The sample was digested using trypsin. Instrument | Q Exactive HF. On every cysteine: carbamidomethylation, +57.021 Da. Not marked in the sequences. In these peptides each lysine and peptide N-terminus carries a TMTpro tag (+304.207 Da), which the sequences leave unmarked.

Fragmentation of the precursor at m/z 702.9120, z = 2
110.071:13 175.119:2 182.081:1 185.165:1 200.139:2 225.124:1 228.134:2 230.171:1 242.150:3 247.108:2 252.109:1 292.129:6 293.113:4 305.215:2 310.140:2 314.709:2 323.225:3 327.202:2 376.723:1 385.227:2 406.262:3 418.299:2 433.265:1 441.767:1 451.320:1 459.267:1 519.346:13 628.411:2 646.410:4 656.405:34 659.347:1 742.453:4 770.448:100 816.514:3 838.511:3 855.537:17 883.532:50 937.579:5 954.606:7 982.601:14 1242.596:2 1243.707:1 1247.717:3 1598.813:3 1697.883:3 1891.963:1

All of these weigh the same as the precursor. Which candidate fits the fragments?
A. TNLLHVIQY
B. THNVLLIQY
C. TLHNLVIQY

Chosen: C (TLHNLVIQY).

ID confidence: confident, 99%
Labelled peaks: 182.081 = y1, 310.140 = y2, 406.262 = b1, 519.346 = b2, 656.405 = b3, 770.448 = b4, 883.532 = b5, 982.601 = b6, 292.129 = y2-H2O, 293.113 = y2-NH3, 376.723 = b4-H2O++, 433.265 = b5-H2O++, 628.411 = a3, 742.453 = a4, 855.537 = a5, 954.606 = a6, 200.139 = NL-CO internal, 228.134 = NL internal, 242.150 = IQ internal, 252.109 = HN internal, 327.202 = NLV internal, 110.071 = Imm-H, 305.215 = cleaved tag